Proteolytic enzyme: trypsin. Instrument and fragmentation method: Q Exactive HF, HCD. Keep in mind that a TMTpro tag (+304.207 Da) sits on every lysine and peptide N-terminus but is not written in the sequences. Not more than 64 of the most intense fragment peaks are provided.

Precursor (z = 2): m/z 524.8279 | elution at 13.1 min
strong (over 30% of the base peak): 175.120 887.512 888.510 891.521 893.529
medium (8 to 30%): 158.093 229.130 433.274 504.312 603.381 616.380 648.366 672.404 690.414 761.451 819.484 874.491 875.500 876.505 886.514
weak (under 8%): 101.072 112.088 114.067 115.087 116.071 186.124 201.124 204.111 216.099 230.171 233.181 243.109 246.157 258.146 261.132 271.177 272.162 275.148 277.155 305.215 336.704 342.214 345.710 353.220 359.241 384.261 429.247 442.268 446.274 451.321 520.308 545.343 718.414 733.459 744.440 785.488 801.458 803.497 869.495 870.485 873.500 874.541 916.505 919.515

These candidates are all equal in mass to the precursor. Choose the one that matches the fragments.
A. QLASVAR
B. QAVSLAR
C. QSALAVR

Answer: B
Matching b and y ions: 6 for A, 12 for B and 5 for C.

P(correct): 0.99
Annotated peaks: 175.120 -> y1, 246.157 -> y2, 359.241 -> y3, 446.274 -> y4, 545.343 -> y5, 616.380 -> y6, 433.274 -> b1, 504.312 -> b2, 603.381 -> b3, 690.414 -> b4, 803.497 -> b5, 874.541 -> b6, 158.093 -> y1-NH3, 229.130 -> y2-NH3, 342.214 -> y3-NH3, 429.247 -> y4-NH3, 672.404 -> b4-H2O, 785.488 -> b5-H2O, 258.146 -> internal AVS, 272.162 -> internal SLA, 101.072 -> immonium Q, 112.088 -> immonium R-NH3, 305.215 -> tag ion